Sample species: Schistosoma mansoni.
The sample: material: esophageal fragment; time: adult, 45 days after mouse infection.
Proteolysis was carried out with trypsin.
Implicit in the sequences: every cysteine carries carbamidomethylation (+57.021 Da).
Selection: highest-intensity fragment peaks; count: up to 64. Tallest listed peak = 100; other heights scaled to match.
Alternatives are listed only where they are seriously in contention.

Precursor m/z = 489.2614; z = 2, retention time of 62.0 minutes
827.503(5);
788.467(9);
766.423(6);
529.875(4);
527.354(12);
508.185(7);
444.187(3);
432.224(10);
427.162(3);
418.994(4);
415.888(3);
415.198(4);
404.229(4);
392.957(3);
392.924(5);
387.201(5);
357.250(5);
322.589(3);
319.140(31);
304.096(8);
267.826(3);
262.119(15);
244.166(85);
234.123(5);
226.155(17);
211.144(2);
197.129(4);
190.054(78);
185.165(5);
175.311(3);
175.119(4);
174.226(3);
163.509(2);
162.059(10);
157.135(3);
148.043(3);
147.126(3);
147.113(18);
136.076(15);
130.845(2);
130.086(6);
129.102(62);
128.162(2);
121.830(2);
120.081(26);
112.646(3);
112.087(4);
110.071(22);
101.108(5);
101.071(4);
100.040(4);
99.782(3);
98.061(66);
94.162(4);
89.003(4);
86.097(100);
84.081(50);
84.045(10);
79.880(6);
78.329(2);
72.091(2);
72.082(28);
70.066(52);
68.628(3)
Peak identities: 147.113 -> y1; 244.166 -> y2; 357.250 -> y3; 527.354 -> y5; 788.467 -> y7; 190.054 -> b1; 304.096 -> b2; 508.185 -> b4; 129.102 -> y1-H2O; 130.086 -> y1-NH3; 226.155 -> y2-H2O; 444.187 -> b4-CH4SO; 162.059 -> a1; 211.144 -> LP internal; 234.123 -> NF-CO internal; 262.119 -> NF internal; 319.140 -> NFG internal; 432.224 -> NFGL internal; 70.066 -> imm. P; 84.081 -> imm. K-NH3; 86.097 -> imm. L/I; 101.108 -> imm. K; 120.081 -> imm. F
Sequence: (+42.01)-M(+15.99)NFGLLPK
Estimated confidence: 99%
Other possibilities: none close
PTMs: acetylation on the N-terminus and oxidation on M1
Elemental formula: C45H72N10O12S
Mass error: +3.1 ppm
Intensity explained: 69%
Cleavages seen: 7 of 7
Source protein: ATP synthase f chain, mitochondrial-related (G4LVE7)
Stretches of unproven order: none